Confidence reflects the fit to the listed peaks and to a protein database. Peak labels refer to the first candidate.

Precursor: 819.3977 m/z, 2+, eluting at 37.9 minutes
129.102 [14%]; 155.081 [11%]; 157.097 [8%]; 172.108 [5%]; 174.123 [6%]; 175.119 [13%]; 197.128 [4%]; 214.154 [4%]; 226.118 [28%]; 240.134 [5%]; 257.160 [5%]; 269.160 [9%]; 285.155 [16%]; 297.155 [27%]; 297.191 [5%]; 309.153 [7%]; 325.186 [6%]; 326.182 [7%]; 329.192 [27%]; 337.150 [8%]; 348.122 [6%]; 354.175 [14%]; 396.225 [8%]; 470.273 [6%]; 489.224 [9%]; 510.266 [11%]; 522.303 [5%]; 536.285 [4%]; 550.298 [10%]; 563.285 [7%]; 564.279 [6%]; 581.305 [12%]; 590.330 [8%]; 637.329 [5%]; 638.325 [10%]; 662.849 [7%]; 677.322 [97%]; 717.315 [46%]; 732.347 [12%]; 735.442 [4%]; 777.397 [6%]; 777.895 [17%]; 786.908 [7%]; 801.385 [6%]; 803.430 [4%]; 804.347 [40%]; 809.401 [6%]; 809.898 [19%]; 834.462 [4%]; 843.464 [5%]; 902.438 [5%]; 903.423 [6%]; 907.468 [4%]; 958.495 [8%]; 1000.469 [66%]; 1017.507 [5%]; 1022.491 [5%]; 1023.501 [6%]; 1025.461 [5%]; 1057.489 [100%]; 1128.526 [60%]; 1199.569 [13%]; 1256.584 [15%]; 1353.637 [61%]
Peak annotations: 175.119: y_1 +R, 329.192: y_3 +PG, 489.224: y_4 +C(cam), 717.315: y_6 +PM, 804.347: y_7 +S, 903.423: y_8 +V, 1000.469: y_9 +P, 1057.489: y_10 +G, 1128.526: y_11 +A, 1199.569: y_12 +A, 1256.584: y_13 +G, 1353.637: y_14 +P, 677.322: y_14²⁺, 157.097: b_2 +VG, 285.155: b_3 +Q, 510.266: b_6 +PGA, 581.305: b_7 +A, 638.325: b_8 +G, 732.347: y_15-H2O²⁺, 564.279: b_7-NH3, 129.102: a_2, 257.160: a_3, 155.081: internal PG, 197.128: internal PV, 226.118: internal QP, 297.155: internal PGAA, 325.186: internal AGPV, 354.175: internal QPGA
Hits:
1. VGQPGAAGPVSPMC(cam)PGR	99%
Mods: carbamidomethylation on C14; Precursor mass error: -0.3 ppm; Backbone bonds with an ion: 13 of 16; Protein: Alpha-2-HS-glycoprotein (Ahsg, P29699); Position in protein: 323-339; Species: Mus musculus; Neutral mass: 1636.781 Da; Order taken from the database: V1-G2, P12-M13, P15-G16

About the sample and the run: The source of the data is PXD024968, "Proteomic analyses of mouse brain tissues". The biological material was derived from Mus musculus. Tissue proteins run briefly into an SDS-PAGE gel, single band excised, trypsin digested; label-free shotgun LC-MS/MS on a Q Exactive HF; Mascot search against mouse SwissProt. Peptides were produced with trypsin as the protease. Which instrument and fragmentation? Q Exactive HF and HCD.